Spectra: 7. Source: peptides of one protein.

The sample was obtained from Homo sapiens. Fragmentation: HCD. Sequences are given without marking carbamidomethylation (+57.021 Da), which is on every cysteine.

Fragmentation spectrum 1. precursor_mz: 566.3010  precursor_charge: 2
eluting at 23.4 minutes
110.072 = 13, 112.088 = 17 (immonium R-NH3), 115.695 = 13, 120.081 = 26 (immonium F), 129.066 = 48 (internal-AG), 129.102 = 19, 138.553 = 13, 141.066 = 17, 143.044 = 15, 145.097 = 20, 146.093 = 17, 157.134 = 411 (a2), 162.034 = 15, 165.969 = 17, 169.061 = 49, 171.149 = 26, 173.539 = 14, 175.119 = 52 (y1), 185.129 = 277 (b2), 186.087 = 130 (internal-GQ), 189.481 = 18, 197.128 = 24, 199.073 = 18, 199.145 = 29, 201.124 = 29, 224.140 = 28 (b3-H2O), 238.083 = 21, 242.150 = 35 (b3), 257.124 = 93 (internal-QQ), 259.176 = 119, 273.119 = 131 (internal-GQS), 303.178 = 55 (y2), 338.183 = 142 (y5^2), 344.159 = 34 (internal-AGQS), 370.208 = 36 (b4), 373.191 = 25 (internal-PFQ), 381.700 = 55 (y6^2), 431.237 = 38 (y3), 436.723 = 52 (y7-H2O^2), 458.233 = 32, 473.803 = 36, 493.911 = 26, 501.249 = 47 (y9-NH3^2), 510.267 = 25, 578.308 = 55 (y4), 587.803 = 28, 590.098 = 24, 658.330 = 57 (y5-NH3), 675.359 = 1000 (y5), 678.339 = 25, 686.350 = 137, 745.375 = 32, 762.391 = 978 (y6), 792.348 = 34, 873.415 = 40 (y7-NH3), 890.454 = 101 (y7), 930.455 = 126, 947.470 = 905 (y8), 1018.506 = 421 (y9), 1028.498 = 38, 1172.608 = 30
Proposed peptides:
#1 IAGQSPFQQR, confident

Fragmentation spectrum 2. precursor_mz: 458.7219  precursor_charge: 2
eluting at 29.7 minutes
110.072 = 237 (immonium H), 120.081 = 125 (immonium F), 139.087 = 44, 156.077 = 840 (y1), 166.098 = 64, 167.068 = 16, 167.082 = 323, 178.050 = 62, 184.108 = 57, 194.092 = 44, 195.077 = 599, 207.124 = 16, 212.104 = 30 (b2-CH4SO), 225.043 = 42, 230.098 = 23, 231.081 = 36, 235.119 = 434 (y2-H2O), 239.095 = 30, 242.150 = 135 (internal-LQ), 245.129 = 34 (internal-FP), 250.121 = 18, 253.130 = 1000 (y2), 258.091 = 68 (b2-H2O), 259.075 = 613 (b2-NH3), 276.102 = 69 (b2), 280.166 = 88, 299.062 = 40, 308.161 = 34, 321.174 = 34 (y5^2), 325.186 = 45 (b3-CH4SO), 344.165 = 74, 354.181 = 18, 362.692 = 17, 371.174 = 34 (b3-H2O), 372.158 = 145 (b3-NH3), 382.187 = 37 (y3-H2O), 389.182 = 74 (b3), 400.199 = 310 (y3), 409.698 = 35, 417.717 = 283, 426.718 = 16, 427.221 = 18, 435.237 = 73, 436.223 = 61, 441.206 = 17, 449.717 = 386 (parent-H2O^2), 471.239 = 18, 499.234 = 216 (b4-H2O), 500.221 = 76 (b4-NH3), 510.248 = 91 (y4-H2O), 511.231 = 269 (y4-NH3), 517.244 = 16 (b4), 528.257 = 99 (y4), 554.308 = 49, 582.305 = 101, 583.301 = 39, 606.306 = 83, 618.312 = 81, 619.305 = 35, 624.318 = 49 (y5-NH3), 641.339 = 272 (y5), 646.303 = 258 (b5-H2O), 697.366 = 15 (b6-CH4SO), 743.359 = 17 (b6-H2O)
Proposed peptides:
#1 QM[Oxidation]LQFPH, confident

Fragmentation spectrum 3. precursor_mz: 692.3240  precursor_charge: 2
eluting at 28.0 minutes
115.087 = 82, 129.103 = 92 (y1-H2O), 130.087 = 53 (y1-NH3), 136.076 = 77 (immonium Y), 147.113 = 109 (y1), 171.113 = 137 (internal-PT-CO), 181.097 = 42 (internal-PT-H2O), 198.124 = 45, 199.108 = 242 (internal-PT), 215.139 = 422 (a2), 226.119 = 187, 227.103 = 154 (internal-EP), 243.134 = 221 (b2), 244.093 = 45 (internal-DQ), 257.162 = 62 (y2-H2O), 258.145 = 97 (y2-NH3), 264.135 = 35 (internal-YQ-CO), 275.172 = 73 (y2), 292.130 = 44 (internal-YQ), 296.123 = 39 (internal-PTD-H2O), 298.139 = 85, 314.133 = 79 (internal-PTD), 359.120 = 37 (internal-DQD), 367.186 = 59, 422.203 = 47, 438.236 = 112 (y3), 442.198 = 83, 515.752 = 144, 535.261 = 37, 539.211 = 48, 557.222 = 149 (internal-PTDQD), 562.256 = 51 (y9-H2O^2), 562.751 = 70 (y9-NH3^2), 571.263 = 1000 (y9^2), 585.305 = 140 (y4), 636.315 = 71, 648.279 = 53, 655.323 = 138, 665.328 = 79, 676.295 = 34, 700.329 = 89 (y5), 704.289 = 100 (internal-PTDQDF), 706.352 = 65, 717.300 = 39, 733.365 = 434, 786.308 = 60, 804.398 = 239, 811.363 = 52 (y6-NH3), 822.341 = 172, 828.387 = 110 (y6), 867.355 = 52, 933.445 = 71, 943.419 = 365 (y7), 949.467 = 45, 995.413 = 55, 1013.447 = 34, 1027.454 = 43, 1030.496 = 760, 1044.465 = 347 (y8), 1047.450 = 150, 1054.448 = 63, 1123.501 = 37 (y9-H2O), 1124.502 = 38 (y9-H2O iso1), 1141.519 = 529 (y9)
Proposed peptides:
#1 LEPTDQDFYQK, confident

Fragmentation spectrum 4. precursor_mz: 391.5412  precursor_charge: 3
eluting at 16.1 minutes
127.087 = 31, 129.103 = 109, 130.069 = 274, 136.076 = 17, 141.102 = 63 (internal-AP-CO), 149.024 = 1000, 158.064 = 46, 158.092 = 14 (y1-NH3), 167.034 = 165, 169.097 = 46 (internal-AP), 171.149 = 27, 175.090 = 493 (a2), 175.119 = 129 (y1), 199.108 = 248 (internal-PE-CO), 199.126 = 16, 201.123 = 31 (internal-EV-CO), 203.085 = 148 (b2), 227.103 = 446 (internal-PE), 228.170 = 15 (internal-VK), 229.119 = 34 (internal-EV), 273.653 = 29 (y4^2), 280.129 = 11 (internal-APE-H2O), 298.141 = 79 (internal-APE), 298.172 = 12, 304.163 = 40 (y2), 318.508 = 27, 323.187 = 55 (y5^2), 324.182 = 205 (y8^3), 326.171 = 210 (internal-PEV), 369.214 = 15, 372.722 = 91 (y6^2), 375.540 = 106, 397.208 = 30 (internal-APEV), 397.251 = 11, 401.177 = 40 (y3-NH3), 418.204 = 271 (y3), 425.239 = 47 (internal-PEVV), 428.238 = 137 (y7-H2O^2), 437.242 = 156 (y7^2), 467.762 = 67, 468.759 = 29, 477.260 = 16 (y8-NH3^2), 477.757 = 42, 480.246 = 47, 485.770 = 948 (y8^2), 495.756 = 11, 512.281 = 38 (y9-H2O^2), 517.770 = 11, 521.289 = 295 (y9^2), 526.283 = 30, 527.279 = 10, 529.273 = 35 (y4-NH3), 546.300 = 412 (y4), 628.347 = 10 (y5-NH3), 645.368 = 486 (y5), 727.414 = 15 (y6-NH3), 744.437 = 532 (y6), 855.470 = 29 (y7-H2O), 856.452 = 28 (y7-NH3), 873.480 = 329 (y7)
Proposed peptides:
#1 MAPEVVKNER, confident

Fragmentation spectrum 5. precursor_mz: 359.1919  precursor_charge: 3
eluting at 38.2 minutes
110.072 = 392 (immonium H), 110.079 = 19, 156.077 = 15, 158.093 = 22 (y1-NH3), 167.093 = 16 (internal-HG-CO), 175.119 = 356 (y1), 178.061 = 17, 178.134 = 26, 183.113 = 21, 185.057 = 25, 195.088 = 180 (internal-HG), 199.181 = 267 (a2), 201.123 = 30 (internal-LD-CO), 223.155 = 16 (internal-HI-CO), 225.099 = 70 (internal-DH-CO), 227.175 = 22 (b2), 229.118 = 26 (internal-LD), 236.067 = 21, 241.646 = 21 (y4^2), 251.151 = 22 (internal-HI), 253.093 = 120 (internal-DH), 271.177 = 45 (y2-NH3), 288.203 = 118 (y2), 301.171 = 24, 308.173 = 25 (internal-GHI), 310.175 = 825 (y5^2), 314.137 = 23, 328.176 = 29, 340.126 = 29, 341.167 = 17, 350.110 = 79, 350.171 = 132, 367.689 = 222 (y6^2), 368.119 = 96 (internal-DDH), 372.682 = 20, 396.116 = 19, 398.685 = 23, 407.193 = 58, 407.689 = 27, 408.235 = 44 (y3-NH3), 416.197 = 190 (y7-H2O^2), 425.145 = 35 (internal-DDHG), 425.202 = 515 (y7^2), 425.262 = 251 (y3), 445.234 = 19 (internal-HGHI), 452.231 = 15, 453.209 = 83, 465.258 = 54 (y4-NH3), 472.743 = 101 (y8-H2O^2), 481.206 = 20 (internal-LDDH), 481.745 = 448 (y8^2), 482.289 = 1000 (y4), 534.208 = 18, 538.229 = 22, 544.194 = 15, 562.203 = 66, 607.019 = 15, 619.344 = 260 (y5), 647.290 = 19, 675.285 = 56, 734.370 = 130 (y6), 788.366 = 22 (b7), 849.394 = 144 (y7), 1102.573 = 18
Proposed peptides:
#1 LLDDHGHIR, confident

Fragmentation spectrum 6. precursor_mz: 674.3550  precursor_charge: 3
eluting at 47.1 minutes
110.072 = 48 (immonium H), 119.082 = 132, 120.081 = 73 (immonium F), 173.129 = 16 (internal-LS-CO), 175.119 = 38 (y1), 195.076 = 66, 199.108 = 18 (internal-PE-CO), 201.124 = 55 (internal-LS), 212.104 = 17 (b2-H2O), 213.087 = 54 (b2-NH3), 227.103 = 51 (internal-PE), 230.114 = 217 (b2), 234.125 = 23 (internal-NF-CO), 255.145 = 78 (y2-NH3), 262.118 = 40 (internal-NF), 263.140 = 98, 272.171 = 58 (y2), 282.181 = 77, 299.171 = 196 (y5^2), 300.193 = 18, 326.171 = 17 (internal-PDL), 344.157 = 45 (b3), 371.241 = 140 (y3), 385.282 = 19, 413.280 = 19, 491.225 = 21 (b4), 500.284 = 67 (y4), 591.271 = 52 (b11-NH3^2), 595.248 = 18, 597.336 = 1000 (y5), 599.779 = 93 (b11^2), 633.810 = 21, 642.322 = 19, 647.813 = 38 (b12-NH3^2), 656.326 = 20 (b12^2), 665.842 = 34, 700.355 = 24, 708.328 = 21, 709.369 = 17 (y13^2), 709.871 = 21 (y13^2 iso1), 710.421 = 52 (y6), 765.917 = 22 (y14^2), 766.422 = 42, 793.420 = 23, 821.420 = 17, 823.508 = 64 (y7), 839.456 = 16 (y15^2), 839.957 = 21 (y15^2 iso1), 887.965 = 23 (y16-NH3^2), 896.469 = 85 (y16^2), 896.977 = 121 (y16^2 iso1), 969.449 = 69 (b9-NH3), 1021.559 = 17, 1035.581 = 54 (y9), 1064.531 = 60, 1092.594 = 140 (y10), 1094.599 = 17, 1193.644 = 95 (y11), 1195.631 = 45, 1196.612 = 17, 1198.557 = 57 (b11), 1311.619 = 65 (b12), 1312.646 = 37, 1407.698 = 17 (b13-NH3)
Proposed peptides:
#1 TQNFLSHTGPDLIPEVPR, confident

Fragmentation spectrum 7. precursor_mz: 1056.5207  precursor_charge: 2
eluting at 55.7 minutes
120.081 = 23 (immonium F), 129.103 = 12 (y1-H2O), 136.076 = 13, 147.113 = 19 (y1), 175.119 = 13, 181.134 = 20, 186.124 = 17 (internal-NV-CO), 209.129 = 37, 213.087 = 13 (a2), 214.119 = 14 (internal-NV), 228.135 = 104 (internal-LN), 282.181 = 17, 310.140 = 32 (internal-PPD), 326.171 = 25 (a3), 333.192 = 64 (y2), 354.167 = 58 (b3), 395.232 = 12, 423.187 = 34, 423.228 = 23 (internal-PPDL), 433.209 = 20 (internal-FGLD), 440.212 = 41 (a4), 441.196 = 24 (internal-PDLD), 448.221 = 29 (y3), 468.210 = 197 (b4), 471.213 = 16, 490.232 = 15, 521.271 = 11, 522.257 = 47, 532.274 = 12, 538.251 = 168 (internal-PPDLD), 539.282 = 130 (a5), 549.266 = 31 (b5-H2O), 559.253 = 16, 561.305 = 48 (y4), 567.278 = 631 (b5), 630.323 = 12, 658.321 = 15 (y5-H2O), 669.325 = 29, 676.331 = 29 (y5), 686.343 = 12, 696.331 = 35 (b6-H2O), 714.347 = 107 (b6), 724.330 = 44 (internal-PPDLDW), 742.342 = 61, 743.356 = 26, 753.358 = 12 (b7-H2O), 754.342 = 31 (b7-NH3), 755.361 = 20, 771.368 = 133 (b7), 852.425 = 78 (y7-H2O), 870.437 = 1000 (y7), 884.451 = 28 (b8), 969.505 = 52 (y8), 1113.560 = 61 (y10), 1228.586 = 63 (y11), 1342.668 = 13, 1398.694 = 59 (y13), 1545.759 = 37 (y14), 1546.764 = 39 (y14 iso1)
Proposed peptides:
#1 [Gln->pyro-Glu]-QELNVFGLDGSVPPDLDWK, confident

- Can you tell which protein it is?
  G protein-coupled receptor kinase 6 (GRK6, P43250).

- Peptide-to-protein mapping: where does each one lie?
  QMLQFPH (32-38), TQNFLSHTGPDLIPEVPR (106-123), LLDDHGHIR (318-326), MAPEVVKNER (352-361), IAGQSPFQQR (379-388), LEPTDQDFYQK (491-501), QELNVFGLDGSVPPDLDWK (522-540).

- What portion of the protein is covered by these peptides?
  That is 84 of 576 residues, so 15%.